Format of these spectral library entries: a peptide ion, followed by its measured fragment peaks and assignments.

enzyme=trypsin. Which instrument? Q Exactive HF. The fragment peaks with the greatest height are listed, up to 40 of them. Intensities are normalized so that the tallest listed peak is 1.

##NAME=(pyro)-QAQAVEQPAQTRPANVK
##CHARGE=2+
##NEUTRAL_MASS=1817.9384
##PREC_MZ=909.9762
* 283.140 0.06 "a3+"
* 311.135 0.60 "b3+"
* 382.149 0.06
* 382.172 0.92 "b4+"
* 453.246 0.13 "a5+"
* 481.241 0.44 "b5+"
* 512.708 0.07
* 528.314 0.13 "y5+"
* 530.726 0.06
* 537.261 0.06
* 541.310 0.11 "y10++"
* 553.740 0.08
* 557.250 0.05
* 596.335 0.06 "y11-H2O++"
* 605.339 0.17 "y11++"
* 610.283 0.12 "b6+"
* 635.388 0.09
* 669.859 0.09 "y12++"
* 684.416 0.07 "y6+"
* 719.390 0.12 "y13++"
* 726.415 0.07
* 755.414 0.09
* 785.465 0.08 "y7+"
* 900.973 0.07 "precursor-H2O++"
* 913.522 0.11 "y8+"
* 984.557 0.06 "y9+"
* 1038.451 0.07
* 1050.516 0.08
* 1064.587 0.09 "y10-NH3+"
* 1068.528 0.12
* 1081.610 1.00 "y10+"
* 1090.509 0.07
* 1192.628 0.07
* 1193.662 0.06
* 1209.672 0.26 "y11+"
* 1291.645 0.06 "b12+"
* 1321.684 0.08 "y12-NH3+"
* 1338.712 0.45 "y12+"
* 1437.771 0.09 "y13+"
* 1673.839 0.06
ID confidence: confident

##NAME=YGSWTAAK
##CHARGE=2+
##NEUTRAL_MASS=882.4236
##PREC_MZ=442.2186
* 120.081 0.04
* 129.102 0.08 "y1-H2O+"
* 130.065 0.03
* 130.086 0.04 "y1-NH3+"
* 136.076 1.00 "immonium Y"
* 147.044 0.02
* 147.113 0.08 "y1+"
* 148.076 0.06
* 158.964 0.07
* 159.092 0.06 "immonium W"
* 173.092 0.02 "internal TA"
* 175.119 0.02
* 193.097 0.09 "a2+"
* 200.139 0.02 "y2-H2O+"
* 218.150 0.09 "y2+"
* 221.092 0.17 "b2+"
* 239.094 0.02
* 246.124 0.03 "internal SW-CO"
* 274.118 0.03 "internal SW"
* 289.187 0.12 "y3+"
* 308.124 0.03 "b3+"
* 313.129 0.02
* 341.161 0.01
* 351.682 0.02 "y7-H2O++"
* 357.155 0.01 "internal SWT-H2O"
* 375.166 0.02 "internal SWT"
* 390.234 0.20 "y4+"
* 414.177 0.02
* 428.192 0.03
* 432.190 0.02 "internal GSWT"
* 433.211 0.02 "precursor-H2O++"
* 467.203 0.02
* 485.214 0.05
* 499.229 0.02
* 556.251 0.04
* 576.313 0.09 "y5+"
* 645.334 0.02 "y6-H2O+"
* 663.345 0.24 "y6+"
* 702.356 0.10 "y7-H2O+"
* 720.366 0.58 "y7+"
ID confidence: confident

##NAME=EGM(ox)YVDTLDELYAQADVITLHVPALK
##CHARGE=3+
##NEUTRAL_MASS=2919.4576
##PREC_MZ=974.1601
* 129.102 0.20 "y1-H2O+"
* 133.061 0.16
* 136.076 0.26 "immonium Y"
* 174.160 0.65
* 253.129 0.18
* 316.096 1.00 "b3-H2O+"
* 334.106 0.44 "b3+"
* 353.243 0.22
* 358.160 0.15 "internal LDE"
* 428.286 0.87 "y4+"
* 451.164 0.51
* 479.159 0.29 "b4-H2O+"
* 481.206 0.25
* 527.355 0.22 "y5+"
* 550.234 0.22
* 578.227 0.19 "b5-H2O+"
* 591.349 0.26
* 596.238 0.18 "b5+"
* 664.415 0.24 "y6+"
* 689.209 0.17
* 704.435 0.17
* 819.962 0.17 "y15++"
* 837.371 0.43
* 855.382 0.27
* 878.546 0.27 "y8+"
* 991.629 0.22 "y9+"
* 998.536 0.16 "y18++"
* 1055.084 0.16 "y19++"
* 1090.695 0.18 "y10+"
* 1163.117 0.37 "y21++"
* 1201.477 0.16
* 1205.718 0.18 "y11+"
* 1206.722 0.18 "y11+ isotope"
* 1212.652 0.17 "y22++"
* 1213.664 0.19
* 1276.760 0.49 "y12+"
* 1404.821 0.16 "y13+"
* 1475.856 0.35 "y14+"
* 1638.913 0.23 "y15+"
* 2915.793 0.18
ID confidence: confident

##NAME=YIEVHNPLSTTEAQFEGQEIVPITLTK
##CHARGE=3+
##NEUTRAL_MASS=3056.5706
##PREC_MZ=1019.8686
* 129.102 0.26 "y1-H2O+"
* 136.075 0.05 "immonium Y"
* 174.160 0.53
* 200.103 0.05 "internal AQ"
* 248.160 0.10 "y2+"
* 249.160 0.07 "a2+"
* 277.118 0.09 "internal FE"
* 302.134 0.06 "internal TEA"
* 312.191 0.08 "internal PIT"
* 315.129 0.06 "internal EGQ"
* 335.149 0.06
* 361.243 0.07 "y3+"
* 365.159 0.08
* 411.162 0.08
* 462.291 0.19 "y4+"
* 610.308 0.05
* 610.806 0.06
* 642.325 0.07 "b5+"
* 672.428 1.00 "y6+"
* 683.834 0.05 "b12-H2O++"
* 684.335 0.05 "b12-H2O++ isotope"
* 728.357 0.06 "b13++"
* 756.364 0.17 "b6+"
* 771.496 0.30 "y7+"
* 774.880 0.05
* 866.418 0.05
* 867.382 0.10
* 884.579 0.22 "y8+"
* 966.505 0.12 "b8+"
* 980.980 0.11
* 1013.620 0.22 "y9+"
* 1053.528 0.06 "b9+"
* 1141.684 0.05 "y10+"
* 1198.698 0.32 "y11+"
* 1238.629 0.05
* 1327.747 0.13 "y12+"
* 1384.675 0.10 "b12+"
* 1455.706 0.11 "b13+"
* 1474.812 0.09 "y13+"
* 1583.772 0.10 "b14+"
ID confidence: confident